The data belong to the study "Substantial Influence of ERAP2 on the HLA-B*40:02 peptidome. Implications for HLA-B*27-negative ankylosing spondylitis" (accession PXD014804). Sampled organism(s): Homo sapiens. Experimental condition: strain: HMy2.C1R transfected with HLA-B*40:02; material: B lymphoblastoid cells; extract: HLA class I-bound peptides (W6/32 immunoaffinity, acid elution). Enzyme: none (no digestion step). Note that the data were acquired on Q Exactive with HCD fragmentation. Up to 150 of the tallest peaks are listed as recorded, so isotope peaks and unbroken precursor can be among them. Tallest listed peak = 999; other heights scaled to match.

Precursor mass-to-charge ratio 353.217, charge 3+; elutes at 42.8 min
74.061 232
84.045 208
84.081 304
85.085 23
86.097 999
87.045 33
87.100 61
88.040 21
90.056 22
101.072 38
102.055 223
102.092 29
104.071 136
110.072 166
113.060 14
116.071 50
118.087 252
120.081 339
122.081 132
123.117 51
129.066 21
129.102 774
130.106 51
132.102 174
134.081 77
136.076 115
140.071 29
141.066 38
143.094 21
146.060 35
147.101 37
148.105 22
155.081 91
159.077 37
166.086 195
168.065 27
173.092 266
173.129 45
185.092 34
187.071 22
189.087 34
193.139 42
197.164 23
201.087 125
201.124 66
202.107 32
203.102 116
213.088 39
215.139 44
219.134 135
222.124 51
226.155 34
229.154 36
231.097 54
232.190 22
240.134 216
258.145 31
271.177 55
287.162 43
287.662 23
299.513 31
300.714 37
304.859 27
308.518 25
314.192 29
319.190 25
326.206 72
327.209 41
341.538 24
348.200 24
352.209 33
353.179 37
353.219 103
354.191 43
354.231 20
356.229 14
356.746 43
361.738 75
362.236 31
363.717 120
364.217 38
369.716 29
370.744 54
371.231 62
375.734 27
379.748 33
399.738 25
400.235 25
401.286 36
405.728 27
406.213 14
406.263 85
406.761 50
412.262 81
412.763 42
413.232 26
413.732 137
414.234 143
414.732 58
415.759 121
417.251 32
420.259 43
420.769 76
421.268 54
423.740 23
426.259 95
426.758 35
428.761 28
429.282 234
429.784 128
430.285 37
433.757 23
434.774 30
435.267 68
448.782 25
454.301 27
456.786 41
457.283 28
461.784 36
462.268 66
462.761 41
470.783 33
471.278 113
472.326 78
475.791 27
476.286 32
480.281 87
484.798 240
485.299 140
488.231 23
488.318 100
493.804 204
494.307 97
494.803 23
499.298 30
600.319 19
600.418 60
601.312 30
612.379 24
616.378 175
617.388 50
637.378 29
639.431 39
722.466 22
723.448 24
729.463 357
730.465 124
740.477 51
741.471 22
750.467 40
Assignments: 118.087: y1 +V, 219.134: y2 +T, 488.318: y4 +RI, 616.378: y5 +Q, 729.463: y6 +L, 429.282: y7 2+ +K, 493.804: y8 2+ +E, 201.087: b2 +AE, 363.717: b6 2+, 420.259: b7 2+ +I, 470.783: b8 2+ +T, 201.124: y2-H2O, 356.229: y6-H2O 2+, 420.769: y7-NH3 2+, 484.798: y8-H2O 2+, 462.268: b8-NH3 2+, 173.092: a2, 353.219: precursor 3+, 371.231: int EKL, 499.298: int QRIT, 74.061: imm. T, 84.045: imm. E-H2O, 84.081: imm. K-NH3, 86.097: imm. L/I, 101.072: imm. Q, 102.055: imm. E, 85.085: imm. K-NH3 isotope, 87.100: imm. L/I isotope, 364.217: b6 2+ isotope, 421.268: y7-NH3 2+ isotope, 429.784: y7 2+ isotope, 430.285: y7 2+ 2nd isotope, 485.299: y8-H2O 2+ isotope, 494.307: y8 2+ isotope, 730.465: y6 isotope
Possible peptides:
1. AEKLQRITV	0.99
Modified residues: none
Molecular formula: C46H84N14O14
Backbone bonds with an ion: 8 of 8
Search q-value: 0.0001
Protein: Ribosome biogenesis regulatory protein homolog (RRS1, Q15050)
Residues: 18-26
Precursor neutral mass: 1056.629 Da
Order not shown by the fragments: none